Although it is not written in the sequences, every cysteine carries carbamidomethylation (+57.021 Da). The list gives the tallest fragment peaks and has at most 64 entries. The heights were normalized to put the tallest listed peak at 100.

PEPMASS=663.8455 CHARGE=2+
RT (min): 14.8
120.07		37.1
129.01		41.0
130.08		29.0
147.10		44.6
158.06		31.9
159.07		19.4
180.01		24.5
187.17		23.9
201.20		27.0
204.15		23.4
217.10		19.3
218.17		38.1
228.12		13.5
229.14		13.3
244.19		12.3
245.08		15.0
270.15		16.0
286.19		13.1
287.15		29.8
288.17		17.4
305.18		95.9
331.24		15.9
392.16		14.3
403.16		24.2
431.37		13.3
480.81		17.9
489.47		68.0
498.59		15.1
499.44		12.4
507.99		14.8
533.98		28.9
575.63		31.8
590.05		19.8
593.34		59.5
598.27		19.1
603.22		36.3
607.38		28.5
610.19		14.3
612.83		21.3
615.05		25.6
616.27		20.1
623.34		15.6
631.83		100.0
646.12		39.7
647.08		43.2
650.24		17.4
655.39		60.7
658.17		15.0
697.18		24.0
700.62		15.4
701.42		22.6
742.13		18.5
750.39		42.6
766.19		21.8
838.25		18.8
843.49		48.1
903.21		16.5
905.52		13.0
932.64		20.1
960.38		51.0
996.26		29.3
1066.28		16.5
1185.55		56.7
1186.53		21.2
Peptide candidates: {"LM[+15.9949]NNHQLELAK": 0.99}
Mods: oxidation on M2
Calculated monoisotopic mass: 1325.6762 Da
Precursor mass error: +0.2 ppm
Protein match: UDP-N-acetylglucosamine transferase subunit ALG13 (ALG13, Q9NP73)
Neutral mass: 1325.676 Da
Order taken from the database: L7-E8
Explained peaks: 147.10 = y1, 129.01 = y1-H2O, 218.17 = y2, 287.15 = y5^2+, 533.98 = y9^2+, 607.38 = y10^2+, 201.20 = y2-NH3, 701.42 = y6, 838.25 = y7, 331.24 = y3

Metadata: The study covers Homo sapiens and Human coronavirus OC43. Digestion enzyme: trypsin. The measurements used Orbitrap Fusion Lumos as the mass spectrometer and HCD for fragmentation. Low-resolution MS/MS; allow 0.5 m/z on fragment masses.